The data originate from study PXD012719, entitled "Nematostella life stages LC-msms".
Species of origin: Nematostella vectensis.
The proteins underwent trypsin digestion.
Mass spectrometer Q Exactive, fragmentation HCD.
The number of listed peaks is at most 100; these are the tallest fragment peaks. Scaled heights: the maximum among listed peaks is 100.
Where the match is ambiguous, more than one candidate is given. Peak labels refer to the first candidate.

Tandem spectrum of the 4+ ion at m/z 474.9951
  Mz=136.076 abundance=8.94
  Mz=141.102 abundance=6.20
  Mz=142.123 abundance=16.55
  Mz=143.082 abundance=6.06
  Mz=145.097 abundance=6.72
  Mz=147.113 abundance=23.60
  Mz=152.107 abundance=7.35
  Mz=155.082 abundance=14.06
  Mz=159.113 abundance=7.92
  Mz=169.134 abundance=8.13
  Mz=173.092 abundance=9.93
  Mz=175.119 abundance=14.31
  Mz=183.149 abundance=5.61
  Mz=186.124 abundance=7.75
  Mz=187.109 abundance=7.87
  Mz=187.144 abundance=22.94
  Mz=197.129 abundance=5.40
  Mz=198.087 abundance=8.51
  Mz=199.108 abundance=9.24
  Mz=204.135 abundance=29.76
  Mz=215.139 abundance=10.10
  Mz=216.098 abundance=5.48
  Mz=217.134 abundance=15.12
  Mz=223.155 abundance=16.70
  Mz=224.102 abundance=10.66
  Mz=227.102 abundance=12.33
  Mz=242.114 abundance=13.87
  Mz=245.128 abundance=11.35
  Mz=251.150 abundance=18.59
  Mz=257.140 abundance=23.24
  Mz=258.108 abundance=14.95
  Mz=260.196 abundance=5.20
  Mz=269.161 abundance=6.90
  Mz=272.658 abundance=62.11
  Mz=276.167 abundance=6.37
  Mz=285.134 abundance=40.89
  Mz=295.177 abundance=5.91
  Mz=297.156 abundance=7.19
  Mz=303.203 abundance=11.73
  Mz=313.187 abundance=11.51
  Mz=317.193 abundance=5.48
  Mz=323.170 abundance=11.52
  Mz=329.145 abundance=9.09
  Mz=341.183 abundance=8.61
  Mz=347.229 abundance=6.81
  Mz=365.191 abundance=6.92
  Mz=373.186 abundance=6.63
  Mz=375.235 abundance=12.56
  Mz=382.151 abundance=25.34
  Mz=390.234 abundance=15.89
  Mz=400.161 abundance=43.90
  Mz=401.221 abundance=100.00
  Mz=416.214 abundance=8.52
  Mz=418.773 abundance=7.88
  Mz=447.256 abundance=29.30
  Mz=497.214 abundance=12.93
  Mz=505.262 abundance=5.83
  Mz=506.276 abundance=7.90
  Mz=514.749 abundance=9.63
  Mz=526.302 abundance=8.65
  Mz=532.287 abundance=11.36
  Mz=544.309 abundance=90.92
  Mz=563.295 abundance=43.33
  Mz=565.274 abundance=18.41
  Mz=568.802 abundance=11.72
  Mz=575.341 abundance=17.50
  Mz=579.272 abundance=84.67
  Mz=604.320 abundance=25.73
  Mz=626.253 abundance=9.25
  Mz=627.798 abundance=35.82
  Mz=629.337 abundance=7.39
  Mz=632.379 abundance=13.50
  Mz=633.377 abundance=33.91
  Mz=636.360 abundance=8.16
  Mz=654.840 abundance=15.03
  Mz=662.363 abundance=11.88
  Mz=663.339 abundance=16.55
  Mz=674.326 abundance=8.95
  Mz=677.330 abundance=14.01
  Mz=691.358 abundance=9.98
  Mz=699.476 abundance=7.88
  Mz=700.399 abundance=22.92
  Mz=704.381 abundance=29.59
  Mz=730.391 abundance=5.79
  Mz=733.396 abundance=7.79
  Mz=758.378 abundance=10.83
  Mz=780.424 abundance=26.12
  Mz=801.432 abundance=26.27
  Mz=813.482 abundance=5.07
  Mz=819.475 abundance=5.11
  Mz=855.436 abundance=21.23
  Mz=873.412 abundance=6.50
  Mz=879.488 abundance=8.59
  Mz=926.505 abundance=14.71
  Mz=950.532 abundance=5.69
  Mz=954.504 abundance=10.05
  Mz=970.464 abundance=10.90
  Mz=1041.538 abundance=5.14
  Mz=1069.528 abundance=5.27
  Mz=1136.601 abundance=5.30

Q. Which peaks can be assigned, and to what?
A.
147.11 y1 +K
204.14 y2 +G
303.20 y3 +V
152.11 y3^2
390.23 y4 +S
447.26 y5 +G
544.31 y6 +P
272.66 y6^2
636.36 y12^2
285.13 b2 +HF
400.16 b3 +D
497.21 b4 +P
626.25 b5 +E
514.75 b8^2 +FVR
579.27 b9^2 +E
627.80 b10^2 +P
677.33 b11^2 +V
186.12 y2-H2O
187.11 y2-NH3
526.30 y6-H2O
313.19 y7-H2O^2
382.15 b3-H2O
257.14 a2
224.10 PGS-H2O internal
242.11 PGS internal
341.18 VPGS internal
532.29 EFVR internal
629.34 PEFVR internal
758.38 PEFVRE internal

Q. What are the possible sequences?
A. HFDPEFVREPVPGSVGK [0.99]

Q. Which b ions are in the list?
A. b2, b3, b4, b5, b8, b9, b10 and b11.

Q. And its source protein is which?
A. Uncharacterized protein (NEMVEDRAFT_v1g115630, A7SEW2), residues 361 to 377.